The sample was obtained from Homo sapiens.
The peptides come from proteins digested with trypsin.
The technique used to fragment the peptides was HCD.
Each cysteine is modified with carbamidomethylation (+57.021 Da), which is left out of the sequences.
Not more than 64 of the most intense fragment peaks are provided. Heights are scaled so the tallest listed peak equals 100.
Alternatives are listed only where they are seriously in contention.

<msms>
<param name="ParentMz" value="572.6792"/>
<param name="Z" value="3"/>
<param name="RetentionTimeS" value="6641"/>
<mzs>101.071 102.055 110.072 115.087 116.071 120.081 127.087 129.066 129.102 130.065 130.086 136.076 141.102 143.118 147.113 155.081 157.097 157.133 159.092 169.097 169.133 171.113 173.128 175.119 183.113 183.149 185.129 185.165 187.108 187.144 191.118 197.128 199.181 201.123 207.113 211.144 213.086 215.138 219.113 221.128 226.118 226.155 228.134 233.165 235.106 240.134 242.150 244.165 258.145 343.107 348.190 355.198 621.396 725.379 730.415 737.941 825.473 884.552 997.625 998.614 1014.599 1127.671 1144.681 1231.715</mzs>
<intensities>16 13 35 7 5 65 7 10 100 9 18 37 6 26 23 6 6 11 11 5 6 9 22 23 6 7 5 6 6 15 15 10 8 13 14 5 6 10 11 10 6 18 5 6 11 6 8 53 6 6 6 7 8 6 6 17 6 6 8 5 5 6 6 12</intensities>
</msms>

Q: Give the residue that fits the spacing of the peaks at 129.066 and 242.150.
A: Gap of 113.084 observed, consistent with residue mass 113.084 for leucine or isoleucine (L/I).

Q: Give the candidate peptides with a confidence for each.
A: AGISFIIKRPFLEPK
Conf.: confident

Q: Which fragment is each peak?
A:
a2 101.07
E immonium 102.06
F immonium 120.08
b2 129.07
y1-H2O 129.10
y1-NH3 130.09
y1 147.11
y3++ 187.11
y2-H2O 226.16
int. GIS-H2O 240.13
b3 242.15
y2 244.17
int. GIS 258.15
int. ISF 348.19
y3-H2O 355.20
y6 730.42
y12++ 737.94

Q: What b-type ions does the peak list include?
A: b2 and b3.

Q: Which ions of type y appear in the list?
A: y1, y2, y3, y6 and y12.